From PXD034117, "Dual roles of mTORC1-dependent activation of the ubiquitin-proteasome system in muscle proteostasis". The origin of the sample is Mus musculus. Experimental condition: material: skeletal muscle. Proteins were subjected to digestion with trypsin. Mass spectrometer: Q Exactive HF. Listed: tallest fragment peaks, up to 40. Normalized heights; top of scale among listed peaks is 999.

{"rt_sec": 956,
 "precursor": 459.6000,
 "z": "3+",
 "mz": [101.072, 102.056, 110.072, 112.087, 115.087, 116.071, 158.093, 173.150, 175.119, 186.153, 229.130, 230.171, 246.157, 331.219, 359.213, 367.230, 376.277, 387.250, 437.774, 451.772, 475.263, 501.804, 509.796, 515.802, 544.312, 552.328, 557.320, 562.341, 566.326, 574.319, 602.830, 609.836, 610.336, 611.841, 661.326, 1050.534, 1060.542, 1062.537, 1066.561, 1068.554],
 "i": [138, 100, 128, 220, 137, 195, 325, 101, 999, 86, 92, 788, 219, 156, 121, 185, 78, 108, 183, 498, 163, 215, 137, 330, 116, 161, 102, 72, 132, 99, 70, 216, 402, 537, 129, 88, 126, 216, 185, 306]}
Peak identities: 175.119 [y1]; 230.171 [tag ion]; 451.772 [b4^2]; 515.802 [b5^2]; 158.093 [y1-NH3]; 112.087 [imm R-NH3]; 246.157 [y2]; 475.263 [y4]; 331.219 [a1]; 101.072 [imm Q]; 509.796 [y7^2]; 566.326 [b6^2]; 661.326 [y6]; 359.213 [b1]; 387.250 [b3^2]; 557.320 [b6-H2O^2]; 102.056 [imm E]; 229.130 [y2-NH3]
Putative peptide: [TMT6plex]-EK[TMT6plex]GEQTAR (strong)
Molecular formula: C52[13C]8H103N15[15N]2O19; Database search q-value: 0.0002; Observed mass: 1375.778 Da; Stretches of unproven order: none